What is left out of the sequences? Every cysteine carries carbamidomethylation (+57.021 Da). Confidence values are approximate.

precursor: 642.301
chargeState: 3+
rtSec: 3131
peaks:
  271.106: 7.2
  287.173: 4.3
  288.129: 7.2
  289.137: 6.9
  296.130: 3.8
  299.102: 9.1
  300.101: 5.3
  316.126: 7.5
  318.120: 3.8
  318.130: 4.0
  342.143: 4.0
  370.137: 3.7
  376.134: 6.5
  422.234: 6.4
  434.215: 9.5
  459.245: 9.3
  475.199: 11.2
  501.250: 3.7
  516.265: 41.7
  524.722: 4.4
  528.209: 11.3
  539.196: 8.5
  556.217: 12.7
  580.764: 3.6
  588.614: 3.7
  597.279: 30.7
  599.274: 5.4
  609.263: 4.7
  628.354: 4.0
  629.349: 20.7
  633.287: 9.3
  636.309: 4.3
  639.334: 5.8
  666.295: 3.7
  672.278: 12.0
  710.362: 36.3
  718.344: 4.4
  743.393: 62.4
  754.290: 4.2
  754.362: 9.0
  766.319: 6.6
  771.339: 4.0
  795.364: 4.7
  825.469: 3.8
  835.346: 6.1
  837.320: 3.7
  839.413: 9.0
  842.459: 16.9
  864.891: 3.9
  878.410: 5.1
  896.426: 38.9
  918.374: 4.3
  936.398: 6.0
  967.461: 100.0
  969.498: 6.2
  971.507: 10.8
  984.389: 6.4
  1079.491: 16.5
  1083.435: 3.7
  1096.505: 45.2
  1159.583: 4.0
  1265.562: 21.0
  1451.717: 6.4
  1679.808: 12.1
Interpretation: VPMM(ox)YQSTEVNIGHFR
How sure: 60%
Not ruled out: VPM(ox)MYQSTEVNIGHFR - 35%
These differ only in where the modification sits.
Observed mass: 1923.881 Da
Explained peaks (top candidate): {"318.130": "int. STE", "376.134": "int. PMM(ox)", "459.245": "y3", "475.199": "b4", "516.265": "y4", "539.196": "int. PMM(ox)Y", "629.349": "y5", "636.309": "precursor-H2O³⁺", "743.393": "y6", "754.290": "int. PMM(ox)YQS", "766.319": "b6", "835.346": "b7-H2O", "842.459": "y7", "864.891": "y14²⁺", "936.398": "b8-H2O", "971.507": "y8", "1083.435": "b9", "1159.583": "y10"}
Looks chimeric with: WEAGELYVCR (2+, m/z 641.80): b2 316.126, y3 434.215, y4 597.279, y5 710.362, y7 896.426, y8 967.461, y9 1096.505

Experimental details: Proteolysis was carried out with trypsin. Instrument: timsTOF Pro.